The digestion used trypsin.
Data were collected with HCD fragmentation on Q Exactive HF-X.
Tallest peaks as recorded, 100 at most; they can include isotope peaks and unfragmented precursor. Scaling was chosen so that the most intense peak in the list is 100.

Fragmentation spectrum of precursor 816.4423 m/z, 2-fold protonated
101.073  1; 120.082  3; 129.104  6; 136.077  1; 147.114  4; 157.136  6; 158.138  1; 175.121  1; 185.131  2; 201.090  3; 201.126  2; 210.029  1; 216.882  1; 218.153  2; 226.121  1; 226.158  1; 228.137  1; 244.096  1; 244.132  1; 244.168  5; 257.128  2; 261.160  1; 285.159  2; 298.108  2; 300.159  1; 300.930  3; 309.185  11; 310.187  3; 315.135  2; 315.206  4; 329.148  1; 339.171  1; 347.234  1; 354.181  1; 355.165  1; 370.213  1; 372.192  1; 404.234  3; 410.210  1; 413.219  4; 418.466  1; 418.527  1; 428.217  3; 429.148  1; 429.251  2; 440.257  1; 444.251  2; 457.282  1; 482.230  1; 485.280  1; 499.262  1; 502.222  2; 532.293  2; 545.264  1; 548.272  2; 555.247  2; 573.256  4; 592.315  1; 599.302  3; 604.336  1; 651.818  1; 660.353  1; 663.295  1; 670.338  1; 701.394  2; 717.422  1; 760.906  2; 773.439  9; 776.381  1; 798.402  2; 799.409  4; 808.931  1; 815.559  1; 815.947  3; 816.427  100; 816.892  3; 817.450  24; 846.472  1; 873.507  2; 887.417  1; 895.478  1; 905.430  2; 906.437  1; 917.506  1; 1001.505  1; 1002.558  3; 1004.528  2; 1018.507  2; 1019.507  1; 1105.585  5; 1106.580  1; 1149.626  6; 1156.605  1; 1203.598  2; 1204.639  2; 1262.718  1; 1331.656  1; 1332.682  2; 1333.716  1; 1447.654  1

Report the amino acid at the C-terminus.
Lysine (K).

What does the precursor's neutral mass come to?
Take the m/z, subtract 1.00728, multiply what remains by 2, and you get 1630.870 Da.

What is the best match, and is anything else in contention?
- EAVGAVTSAEIGAEISK [99%]

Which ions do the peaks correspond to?
147.114,y1 +K
347.234,y3 +IS
604.336,y6 +GAE
717.422,y7 +I
846.472,y8 +E
917.506,y9 +A
1004.528,y10 +S
1105.585,y11 +T
1204.639,y12 +V
201.090,b2 +EA
300.159,b3 +V
428.217,b5 +GA
1156.605,b13
129.104,y1-H2O
339.171,b4-H2O
410.210,b5-H2O
1106.580,y11 M+1

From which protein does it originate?
UDP-N-acetylmuramate--L-alanine ligase (murC, A0AB35FX67, Leuconostoc gelidum), residues 380 to 396.

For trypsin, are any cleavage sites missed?
Zero.

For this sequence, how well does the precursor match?
The expected m/z is 816.4280, making the error +17.6 ppm.